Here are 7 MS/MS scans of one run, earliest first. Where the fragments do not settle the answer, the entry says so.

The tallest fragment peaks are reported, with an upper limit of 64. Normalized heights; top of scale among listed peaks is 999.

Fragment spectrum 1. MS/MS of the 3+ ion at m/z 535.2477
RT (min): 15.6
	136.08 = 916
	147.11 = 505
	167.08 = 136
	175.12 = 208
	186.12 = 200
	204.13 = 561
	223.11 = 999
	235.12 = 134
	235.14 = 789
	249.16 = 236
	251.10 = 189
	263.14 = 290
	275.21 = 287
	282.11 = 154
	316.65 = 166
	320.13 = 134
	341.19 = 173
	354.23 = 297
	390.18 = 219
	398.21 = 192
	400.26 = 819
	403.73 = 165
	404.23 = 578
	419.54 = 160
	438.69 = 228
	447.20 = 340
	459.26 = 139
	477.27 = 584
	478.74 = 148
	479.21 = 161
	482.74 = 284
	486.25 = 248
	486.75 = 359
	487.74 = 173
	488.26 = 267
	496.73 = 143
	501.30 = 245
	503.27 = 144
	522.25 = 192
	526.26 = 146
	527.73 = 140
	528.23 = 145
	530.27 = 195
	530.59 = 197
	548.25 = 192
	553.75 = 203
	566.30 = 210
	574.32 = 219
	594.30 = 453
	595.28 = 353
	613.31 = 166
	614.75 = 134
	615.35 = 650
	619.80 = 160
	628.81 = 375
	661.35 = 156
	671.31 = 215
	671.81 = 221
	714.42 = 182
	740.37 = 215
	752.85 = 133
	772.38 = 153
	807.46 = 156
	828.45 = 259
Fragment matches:
147.11 → y1
398.21 → y3
566.30 → y5
740.37 → y7
487.74 → y9++
614.75 → y11++
671.31 → y12++
263.14 → b2
478.74 → y9-H2O++
522.25 → y10-H3PO4++
235.14 → a2
136.08 → immonium Y
671.81 → y12++ M+1
Putative IDs:
1) VYISS[Phospho]PHSSPAHNK (0.55)
2) VYISSPHSS[Phospho]PAHNK (0.30)
3) VYISSPHS[Phospho]SPAHNK (0.10)
Same sequence; the site is what is uncertain.
Measured neutral mass: 1602.721 Da

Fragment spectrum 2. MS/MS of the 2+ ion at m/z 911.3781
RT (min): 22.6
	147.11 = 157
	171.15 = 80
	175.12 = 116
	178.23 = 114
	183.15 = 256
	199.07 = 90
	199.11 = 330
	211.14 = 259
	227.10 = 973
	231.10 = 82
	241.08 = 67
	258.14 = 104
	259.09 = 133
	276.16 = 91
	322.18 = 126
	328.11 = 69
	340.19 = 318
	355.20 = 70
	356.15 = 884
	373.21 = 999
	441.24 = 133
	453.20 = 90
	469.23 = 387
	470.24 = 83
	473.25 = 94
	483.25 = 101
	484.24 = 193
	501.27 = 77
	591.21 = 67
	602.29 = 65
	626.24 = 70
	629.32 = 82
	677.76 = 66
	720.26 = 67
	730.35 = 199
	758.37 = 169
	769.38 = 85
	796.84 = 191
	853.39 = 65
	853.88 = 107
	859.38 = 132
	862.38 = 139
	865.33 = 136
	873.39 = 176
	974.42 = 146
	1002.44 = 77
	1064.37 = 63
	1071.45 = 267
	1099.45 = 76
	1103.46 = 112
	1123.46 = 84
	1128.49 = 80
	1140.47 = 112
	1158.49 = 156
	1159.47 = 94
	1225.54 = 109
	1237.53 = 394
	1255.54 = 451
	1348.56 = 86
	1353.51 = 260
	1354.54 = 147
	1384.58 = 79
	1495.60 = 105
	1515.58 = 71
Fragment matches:
147.11 → y1
276.16 → y2
373.21 → y3
501.27 → y4
629.32 → y5
758.37 → y6
873.39 → y7
1002.44 → y8
1353.51 → y11
211.14 → b2
340.19 → b3
469.23 → b4
258.14 → y2-H2O
355.20 → y3-H2O
483.25 → y4-H2O
484.24 → y4-NH3
1071.45 → y9-H3PO4
1158.49 → y10-H3PO4
1255.54 → y11-H3PO4
1384.58 → y12-H3PO4
322.18 → b3-H2O
183.15 → a2
441.24 → a4
862.38 → precursor-H3PO4++
199.11 → int(PE-CO)
227.10 → int(PE)
231.10 → int(EE-CO)
241.08 → int(EE-H2O)
259.09 → int(EE)
356.15 → int(PEE)
453.20 → int(PEEP)
Putative IDs:
1) LPEEPSS[Phospho]EDEQQPEK (0.80)
2) LPEEPS[Phospho]SEDEQQPEK (0.20)
Same sequence; the site is what is uncertain.
Measured neutral mass: 1820.742 Da

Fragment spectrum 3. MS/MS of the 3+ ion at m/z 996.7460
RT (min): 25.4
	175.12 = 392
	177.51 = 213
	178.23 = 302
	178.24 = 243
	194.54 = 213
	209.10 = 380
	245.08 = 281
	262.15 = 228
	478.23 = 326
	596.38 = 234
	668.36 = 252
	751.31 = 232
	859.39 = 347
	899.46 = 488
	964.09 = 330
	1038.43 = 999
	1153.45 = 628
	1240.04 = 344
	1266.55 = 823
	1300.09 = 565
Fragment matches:
175.12 → y1
262.15 → y2
478.23 → y4
751.31 → y7
1038.43 → y10
1153.45 → y11
1266.55 → y12
245.08 → b2
964.09 → precursor-H3PO4+++
Putative IDs:
1) EDAPPEDKESES[Phospho]EAKLDGETASDSESR (0.45)
2) EDAPPEDKES[Phospho]ESEAKLDGETASDSESR (0.45)
Same sequence; the site is what is uncertain.
Measured neutral mass: 2987.216 Da

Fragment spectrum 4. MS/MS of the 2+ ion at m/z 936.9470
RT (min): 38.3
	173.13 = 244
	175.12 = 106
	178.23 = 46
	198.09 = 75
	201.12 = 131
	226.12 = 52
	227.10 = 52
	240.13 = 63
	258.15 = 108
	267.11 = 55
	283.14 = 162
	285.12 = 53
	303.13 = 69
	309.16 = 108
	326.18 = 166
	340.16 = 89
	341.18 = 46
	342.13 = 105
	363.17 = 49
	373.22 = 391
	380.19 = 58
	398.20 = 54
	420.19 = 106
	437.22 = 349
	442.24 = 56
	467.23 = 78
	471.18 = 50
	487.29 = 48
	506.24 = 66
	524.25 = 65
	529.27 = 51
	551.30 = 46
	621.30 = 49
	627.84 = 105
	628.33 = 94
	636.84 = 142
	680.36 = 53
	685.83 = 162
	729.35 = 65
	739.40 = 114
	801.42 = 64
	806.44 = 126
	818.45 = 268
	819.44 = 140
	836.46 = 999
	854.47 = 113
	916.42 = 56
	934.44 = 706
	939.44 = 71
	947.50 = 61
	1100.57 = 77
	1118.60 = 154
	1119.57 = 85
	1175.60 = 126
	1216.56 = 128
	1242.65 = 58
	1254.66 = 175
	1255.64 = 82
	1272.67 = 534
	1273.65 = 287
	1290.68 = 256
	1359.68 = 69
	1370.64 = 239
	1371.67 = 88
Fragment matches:
175.12 → y1
373.22 → y3
934.44 → y8
1216.56 → y11
1370.64 → y13
685.83 → y13++
729.35 → y14++
201.12 → b2
258.15 → b3
939.44 → b11
442.24 → y4-H3PO4
529.27 → y5-H3PO4
836.46 → y8-H3PO4
1118.60 → y11-H3PO4
1175.60 → y12-H3PO4
1272.67 → y13-H3PO4
636.84 → y13-H3PO4++
680.36 → y14-H3PO4++
240.13 → b3-H2O
398.20 → b5-H2O
173.13 → a2
226.12 → int(QP)
283.14 → int(PGQ)
303.13 → int(GSAS)
309.16 → int(PGPG)
340.16 → int(GPGQ)
380.19 → int(PGQP)
437.22 → int(PGPGQ)
Putative IDs:
1) SIGSASPGPGQPPLSS[Phospho]PTR (0.98)
Measured neutral mass: 1871.879 Da

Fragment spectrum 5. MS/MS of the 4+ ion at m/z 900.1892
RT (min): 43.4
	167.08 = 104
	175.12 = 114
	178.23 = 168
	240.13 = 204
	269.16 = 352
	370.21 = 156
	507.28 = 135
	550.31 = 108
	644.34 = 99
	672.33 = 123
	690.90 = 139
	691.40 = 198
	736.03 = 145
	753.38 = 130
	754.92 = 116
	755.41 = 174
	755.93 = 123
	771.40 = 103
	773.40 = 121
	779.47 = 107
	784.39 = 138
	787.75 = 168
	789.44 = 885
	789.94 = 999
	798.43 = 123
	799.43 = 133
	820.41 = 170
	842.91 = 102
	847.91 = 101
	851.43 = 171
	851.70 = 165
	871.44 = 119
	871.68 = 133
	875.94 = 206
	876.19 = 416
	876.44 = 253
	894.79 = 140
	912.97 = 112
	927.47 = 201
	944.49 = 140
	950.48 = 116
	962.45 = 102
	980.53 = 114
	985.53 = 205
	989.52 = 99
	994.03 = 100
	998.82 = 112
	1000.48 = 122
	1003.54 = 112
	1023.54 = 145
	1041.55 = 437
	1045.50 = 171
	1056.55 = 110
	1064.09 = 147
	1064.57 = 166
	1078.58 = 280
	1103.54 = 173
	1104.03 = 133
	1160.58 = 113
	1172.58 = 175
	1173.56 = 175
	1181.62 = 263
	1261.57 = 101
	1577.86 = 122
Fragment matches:
269.16 → y2
507.28 → y4
944.49 → y9
1041.55 → y10
370.21 → b4
779.47 → b7
690.90 → b14++
754.92 → b15++
1023.54 → y10-H2O
912.97 → y18-H3PO4++
1577.86 → b16-H3PO4
789.44 → b16-H3PO4++
994.03 → b20-H3PO4++
240.13 → int(PAA)
691.40 → b14++ M+1
789.94 → b16-H3PO4++ M+1
Putative IDs:
1) AQGIRPRPPPAAPAQS[Phospho]PPQSPAHS[Phospho]PPGSPVHTHI (0.75)
2) AQGIRPRPPPAAPAQS[Phospho]PPQS[Phospho]PAHSPPGSPVHTHI (0.10)
Same sequence; the site is what is uncertain.
Measured neutral mass: 3596.728 Da

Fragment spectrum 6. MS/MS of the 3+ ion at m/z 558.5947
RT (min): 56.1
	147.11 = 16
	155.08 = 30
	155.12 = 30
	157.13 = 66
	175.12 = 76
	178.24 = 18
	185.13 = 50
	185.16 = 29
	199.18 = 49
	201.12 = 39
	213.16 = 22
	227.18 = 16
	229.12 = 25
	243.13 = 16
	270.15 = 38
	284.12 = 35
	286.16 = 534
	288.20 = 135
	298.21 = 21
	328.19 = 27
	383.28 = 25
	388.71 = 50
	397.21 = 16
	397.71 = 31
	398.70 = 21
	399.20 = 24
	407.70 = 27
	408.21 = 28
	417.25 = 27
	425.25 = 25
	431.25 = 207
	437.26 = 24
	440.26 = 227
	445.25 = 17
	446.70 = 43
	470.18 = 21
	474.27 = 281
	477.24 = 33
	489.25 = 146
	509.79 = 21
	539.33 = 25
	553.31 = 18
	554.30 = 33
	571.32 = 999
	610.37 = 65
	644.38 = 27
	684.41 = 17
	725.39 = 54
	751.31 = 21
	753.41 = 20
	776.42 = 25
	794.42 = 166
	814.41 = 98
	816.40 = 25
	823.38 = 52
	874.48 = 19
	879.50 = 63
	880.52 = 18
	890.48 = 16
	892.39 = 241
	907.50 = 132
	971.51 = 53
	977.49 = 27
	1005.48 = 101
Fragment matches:
175.12 → y1
288.20 → y2
417.25 → y3
474.27 → y4
571.32 → y5
286.16 → y5++
684.41 → y6
227.18 → b2
383.28 → b3
823.38 → b7
553.31 → y5-H2O
554.30 → y5-NH3
539.33 → b5-H3PO4
610.37 → b6-H3PO4
725.39 → b7-H3PO4
892.39 → b8-H3PO4
446.70 → b8-H3PO4++
1005.48 → b9-H3PO4
199.18 → a2
155.08 → int(PG)
243.13 → int(EL)
284.12 → int(PGE)
397.21 → int(LPGE)
Putative IDs:
1) LLRSS[Phospho]ADS[Phospho]LPGELR (0.50)
2) LLRS[Phospho]SADS[Phospho]LPGELR (0.45)
Same sequence; the site is what is uncertain.
Measured neutral mass: 1672.762 Da

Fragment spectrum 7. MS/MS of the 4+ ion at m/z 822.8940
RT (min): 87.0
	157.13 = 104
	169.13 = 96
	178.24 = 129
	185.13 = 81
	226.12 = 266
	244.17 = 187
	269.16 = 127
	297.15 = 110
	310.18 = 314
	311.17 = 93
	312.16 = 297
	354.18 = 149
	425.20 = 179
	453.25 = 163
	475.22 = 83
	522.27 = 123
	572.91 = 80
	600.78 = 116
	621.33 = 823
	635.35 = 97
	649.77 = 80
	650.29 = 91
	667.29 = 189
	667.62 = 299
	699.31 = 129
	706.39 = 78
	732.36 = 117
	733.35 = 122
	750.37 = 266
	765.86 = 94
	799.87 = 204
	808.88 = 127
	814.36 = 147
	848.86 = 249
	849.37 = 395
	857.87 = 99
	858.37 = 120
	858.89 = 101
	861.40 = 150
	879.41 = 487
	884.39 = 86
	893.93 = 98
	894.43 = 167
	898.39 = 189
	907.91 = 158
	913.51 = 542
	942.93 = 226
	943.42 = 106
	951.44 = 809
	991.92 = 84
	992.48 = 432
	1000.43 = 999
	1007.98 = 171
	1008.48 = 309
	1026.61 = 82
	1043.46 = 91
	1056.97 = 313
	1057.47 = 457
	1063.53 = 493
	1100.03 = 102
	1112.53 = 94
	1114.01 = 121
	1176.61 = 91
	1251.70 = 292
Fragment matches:
310.18 → y2
425.20 → y3
621.33 → y5
750.37 → y6
879.41 → y7
992.48 → y8
1063.53 → y9
1176.61 → y10
649.77 → b10++
699.31 → b11++
814.36 → b13++
857.87 → b14++
942.93 → b16++
1000.43 → b17++
667.29 → b17+++
1056.97 → b18++
732.36 → y6-H2O
733.35 → y6-NH3
861.40 → y7-H2O
311.17 → b3-H3PO4
600.78 → b10-H3PO4++
808.88 → b14-H3PO4++
848.86 → b14-H2O++
898.39 → b15-H2O++
893.93 → b16-H3PO4++
951.44 → b17-H3PO4++
991.92 → b17-NH3++
1007.98 → b18-H3PO4++
1100.03 → b20-H3PO4++
157.13 → int(LA-CO)
185.13 → int(LA)
312.16 → int(PVD)
667.62 → b17+++ M+1
858.37 → b14++ M+1
894.43 → b16-H3PO4++ M+1
1008.48 → b18-H3PO4++ M+1
1057.47 → b18++ M+1
Putative IDs:
1) VT[Phospho]QREHSNEHVTESVADLLALEEPVDYK (0.50)
2) VTQREHS[Phospho]NEHVTESVADLLALEEPVDYK (0.50)
Same sequence; the site is what is uncertain.
Measured neutral mass: 3287.547 Da

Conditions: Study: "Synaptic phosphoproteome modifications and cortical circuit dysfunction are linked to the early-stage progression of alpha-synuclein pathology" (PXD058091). Sample species: Mus musculus. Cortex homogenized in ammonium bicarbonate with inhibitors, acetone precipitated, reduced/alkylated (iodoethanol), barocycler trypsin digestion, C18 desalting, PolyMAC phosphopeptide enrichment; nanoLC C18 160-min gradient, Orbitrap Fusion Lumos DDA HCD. Conditions of this sample: strain: C57; material: sensorimotor cortex homogenate; treatment: monomeric alpha-synuclein (control); time: 3 months post-injection; extract: phosphopeptide enrichment (PolyMAC). Digested with trypsin. MS/MS on Orbitrap Fusion Lumos, fragmentation by HCD.